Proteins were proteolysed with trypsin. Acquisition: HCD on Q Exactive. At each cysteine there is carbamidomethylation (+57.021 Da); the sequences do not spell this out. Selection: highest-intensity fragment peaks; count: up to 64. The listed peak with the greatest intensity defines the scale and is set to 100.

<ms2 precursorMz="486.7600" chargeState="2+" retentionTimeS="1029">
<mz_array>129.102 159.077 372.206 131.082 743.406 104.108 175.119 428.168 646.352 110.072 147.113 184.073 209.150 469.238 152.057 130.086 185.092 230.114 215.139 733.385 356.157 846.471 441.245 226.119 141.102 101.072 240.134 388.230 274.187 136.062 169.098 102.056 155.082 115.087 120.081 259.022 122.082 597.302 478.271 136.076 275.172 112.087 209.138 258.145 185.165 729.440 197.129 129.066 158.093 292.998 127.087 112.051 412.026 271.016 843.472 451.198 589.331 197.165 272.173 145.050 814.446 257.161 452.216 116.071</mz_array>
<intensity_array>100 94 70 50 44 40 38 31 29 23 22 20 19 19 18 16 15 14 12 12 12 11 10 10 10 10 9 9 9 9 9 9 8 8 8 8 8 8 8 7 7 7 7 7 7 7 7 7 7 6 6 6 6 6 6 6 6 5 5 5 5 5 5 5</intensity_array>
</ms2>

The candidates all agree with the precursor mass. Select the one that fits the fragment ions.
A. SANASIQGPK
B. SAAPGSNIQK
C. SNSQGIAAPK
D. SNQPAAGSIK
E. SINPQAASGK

The answer is B, SAAPGSNIQK.

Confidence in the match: 0.99
Explained peaks: [(101.072, "Imm-Q"), (129.102, "y1-H2O"), (130.086, "y1-NH3"), (131.082, "a2"), (147.113, "y1"), (159.077, "b2"), (226.119, "internal APG"), (230.114, "b3"), (240.134, "internal AAP"), (257.161, "y2-H2O"), (258.145, "y2-NH3"), (275.172, "y2"), (356.157, "internal PGSN"), (372.206, "y7++"), (469.238, "internal PGSNI"), (589.331, "y5"), (597.302, "internal PGSNIQ"), (646.352, "y6"), (743.406, "y7"), (814.446, "y8")]